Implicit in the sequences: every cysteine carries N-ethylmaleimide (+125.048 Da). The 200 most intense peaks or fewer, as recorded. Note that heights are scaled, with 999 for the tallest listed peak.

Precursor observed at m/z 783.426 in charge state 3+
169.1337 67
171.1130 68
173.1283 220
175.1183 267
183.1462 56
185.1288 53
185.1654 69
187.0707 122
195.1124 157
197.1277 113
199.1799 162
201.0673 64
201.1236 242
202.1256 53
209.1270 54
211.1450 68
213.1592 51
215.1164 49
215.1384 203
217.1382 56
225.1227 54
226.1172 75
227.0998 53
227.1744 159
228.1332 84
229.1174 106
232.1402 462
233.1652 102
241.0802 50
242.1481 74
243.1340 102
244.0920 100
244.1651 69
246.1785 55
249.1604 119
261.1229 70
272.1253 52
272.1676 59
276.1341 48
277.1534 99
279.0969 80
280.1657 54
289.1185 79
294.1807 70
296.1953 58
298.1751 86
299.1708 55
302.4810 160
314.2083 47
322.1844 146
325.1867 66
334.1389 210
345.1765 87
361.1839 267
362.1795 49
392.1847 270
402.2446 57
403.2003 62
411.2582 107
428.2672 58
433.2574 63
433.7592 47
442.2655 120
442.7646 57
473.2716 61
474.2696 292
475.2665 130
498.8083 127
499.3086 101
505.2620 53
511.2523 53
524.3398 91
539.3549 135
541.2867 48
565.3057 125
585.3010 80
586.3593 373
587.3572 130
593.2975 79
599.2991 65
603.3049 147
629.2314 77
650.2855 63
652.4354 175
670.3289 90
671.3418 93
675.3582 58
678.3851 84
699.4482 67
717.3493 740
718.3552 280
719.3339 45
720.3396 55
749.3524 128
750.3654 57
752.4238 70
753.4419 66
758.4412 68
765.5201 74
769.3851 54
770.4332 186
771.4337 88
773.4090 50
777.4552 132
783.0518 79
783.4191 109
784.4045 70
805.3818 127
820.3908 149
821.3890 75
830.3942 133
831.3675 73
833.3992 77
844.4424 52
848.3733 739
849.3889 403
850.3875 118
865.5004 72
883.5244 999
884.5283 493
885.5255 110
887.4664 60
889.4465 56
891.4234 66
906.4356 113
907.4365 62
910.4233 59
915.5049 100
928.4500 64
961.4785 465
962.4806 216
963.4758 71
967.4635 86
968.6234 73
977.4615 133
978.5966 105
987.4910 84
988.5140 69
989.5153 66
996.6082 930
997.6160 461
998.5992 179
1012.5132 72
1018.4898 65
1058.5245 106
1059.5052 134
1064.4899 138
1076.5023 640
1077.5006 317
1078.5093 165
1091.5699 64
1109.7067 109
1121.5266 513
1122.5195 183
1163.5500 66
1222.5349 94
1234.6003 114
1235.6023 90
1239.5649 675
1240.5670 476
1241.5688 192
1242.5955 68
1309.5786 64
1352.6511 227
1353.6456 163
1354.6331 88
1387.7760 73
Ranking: {"GSSIKIPSLIIYDIMNELEGR": 0.99}
Chemical formula: C104H174N26O33S | Theoretical neutral mass: 2347.2457 Da | Residues whose order the peaks leave open: G1-I4, P7-S8, I14-M15
Annotated peaks: internal-SI-CO (173.1283), y1 (175.1183), internal-EG (187.0707), internal-LI-CO (199.1799), internal-SI (201.1236), internal-SI M+1 (202.1256), internal-IP (211.1450), y2-NH3 (215.1164), internal-EL-CO (215.1384), internal-EL-H2O (225.1227), internal-LI (227.1744), b5-H2O^2 (228.1332), internal-DI (229.1174), y2 (232.1402), internal-EL (243.1340), internal-NE (244.0920), internal-IY-CO (249.1604), internal-IY (277.1534), internal-YD (279.0969), internal-IPS-H2O (280.1657), internal-SLI-H2O (296.1953), internal-IPS (298.1751), internal-SLI (314.2083), b4 (345.1765), y3 (361.1839), internal-IPSL (411.2582), b9-H2O^2 (433.2574), b9-H2O^2 M+1 (433.7592), b9^2 (442.2655), b9^2 M+1 (442.7646), b5 (473.2716), y4 (474.2696), b10^2 (498.8083), b10^2 M+1 (499.3086), internal-IIYD (505.2620), internal-PSLII (524.3398), y5-H2O (585.3010), b6 (586.3593), b6 M+1 (587.3572), y5 (603.3049), y6 (717.3493), y6 M+1 (718.3552), b8-H2O (752.4238), b8 (770.4332), b8 M+1 (771.4337), precursor^3 (783.4191), y7-H2O (830.3942), y7-NH3 (831.3675), b9-H2O (865.5004), b9 (883.5244), b9 M+1 (884.5283), b9 M+2 (885.5255), y8 (961.4785), y8 M+1 (962.4806), y8 M+2 (963.4758), b10-H2O (978.5966), b10 (996.6082), b10 M+1 (997.6160), y9 (1076.5023), y9 M+1 (1077.5006), y9 M+2 (1078.5093), b11 (1109.7067), y10-NH3 (1222.5349), y10 (1239.5649), y10 M+1 (1240.5670), y10 M+2 (1241.5688), y11 (1352.6511), y11 M+1 (1353.6456), b13 (1387.7760)

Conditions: The sample is from Rattus norvegicus. Mitochondria isolated from perfused hearts; proteins briefly run into SDS-PAGE, single band excised, trypsin digested; label-free LC-MS/MS on Q Exactive HF. Experimental condition: material: cardiac mitochondria; treatment: ex vivo ischemia-reperfusion; medium: hyperglycemic Krebs-Henseleit buffer. Protease used: trypsin. Instrument: Q Exactive HF.